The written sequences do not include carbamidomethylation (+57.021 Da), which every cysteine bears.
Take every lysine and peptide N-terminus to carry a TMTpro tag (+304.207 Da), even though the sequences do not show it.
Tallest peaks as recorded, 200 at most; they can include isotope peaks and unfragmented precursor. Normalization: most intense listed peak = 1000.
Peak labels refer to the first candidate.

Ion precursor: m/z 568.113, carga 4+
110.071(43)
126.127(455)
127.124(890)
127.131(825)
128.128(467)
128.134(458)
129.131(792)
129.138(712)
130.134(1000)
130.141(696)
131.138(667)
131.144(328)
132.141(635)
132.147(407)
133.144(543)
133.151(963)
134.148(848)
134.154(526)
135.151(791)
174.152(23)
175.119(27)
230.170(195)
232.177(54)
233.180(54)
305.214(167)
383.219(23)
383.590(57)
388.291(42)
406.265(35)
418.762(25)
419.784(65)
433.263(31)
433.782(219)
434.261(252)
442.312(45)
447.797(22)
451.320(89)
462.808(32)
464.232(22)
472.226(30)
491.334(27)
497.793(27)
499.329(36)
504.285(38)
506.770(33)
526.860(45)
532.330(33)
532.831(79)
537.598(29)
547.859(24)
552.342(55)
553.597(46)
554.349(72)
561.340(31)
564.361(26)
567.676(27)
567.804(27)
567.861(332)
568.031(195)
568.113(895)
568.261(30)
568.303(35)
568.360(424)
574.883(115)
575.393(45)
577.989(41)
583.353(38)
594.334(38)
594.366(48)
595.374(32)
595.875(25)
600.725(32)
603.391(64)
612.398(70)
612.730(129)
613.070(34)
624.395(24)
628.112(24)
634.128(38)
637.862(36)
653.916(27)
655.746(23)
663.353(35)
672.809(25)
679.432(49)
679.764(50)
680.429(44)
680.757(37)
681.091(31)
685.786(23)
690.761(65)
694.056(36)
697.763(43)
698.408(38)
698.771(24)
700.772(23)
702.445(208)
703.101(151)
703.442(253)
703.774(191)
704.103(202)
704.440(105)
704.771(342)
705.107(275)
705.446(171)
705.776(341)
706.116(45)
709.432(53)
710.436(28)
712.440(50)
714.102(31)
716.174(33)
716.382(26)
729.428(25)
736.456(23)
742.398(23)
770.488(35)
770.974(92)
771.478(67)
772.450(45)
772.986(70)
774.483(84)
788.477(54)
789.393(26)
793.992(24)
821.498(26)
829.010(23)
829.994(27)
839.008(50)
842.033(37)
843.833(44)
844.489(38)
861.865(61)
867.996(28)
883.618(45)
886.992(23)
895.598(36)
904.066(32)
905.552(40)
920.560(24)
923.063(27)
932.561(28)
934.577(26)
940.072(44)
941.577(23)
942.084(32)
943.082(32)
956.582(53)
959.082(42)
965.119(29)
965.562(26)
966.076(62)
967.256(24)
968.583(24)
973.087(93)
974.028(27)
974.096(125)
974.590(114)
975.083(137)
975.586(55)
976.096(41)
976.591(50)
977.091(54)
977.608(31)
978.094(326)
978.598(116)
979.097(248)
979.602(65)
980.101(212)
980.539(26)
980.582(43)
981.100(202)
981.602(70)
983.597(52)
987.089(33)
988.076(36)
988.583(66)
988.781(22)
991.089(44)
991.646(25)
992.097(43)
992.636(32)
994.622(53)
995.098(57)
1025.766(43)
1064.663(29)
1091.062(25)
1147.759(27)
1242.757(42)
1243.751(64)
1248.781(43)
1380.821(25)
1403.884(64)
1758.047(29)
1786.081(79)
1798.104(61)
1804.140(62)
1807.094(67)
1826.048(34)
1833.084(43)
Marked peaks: 126.127 is reporter | 127.124 is reporter | 127.131 is reporter | 128.128 is reporter | 128.134 is reporter | 129.131 is reporter | 129.138 is reporter | 130.134 is reporter | 130.141 is reporter | 131.138 is reporter | 131.144 is reporter | 132.141 is reporter | 132.147 is reporter | 133.144 is reporter | 133.151 is reporter | 134.148 is reporter | 134.154 is reporter | 135.151 is reporter | 305.214 is tag ion | 383.590 is y5+++ | 406.265 is a1 | 433.782 is b2++ | 434.261 is b1 | 442.312 is y2++ | 451.320 is y1 | 532.831 is b4++ | 552.342 is b5-H2O++ | 561.340 is b5++ | 568.113 is p++++ | 568.360 is p++++ 13C | 574.883 is y5++ | 603.391 is y6++ | 612.730 is y9+++ | 613.070 is y9+++ 13C | 653.916 is y7++ | 702.445 is y8++ | 883.618 is y2 | 1064.663 is b4 | 1403.884 is y8
First choice: EKPTGPPAKK - 98%
Calculated mass: 2268.4312 Da; Intensity explained: 61%; Bonds covered: 7 of 9; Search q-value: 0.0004; Protein's organism: Homo sapiens; Observed mass: 2268.423 Da; Order not fixed by the main ion series: P6-A8

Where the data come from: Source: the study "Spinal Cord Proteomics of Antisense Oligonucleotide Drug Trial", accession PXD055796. Organism(s): Homo sapiens. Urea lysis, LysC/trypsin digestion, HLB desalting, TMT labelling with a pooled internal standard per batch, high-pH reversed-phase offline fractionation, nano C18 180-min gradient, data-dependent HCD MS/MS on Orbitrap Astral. Recorded for this sample: run type: fraction series; material: spinal cord tissue; extract: high-pH reversed-phase peptide fraction; fraction: 28. Enzyme: trypsin. These are HCD spectra acquired on Orbitrap Astral.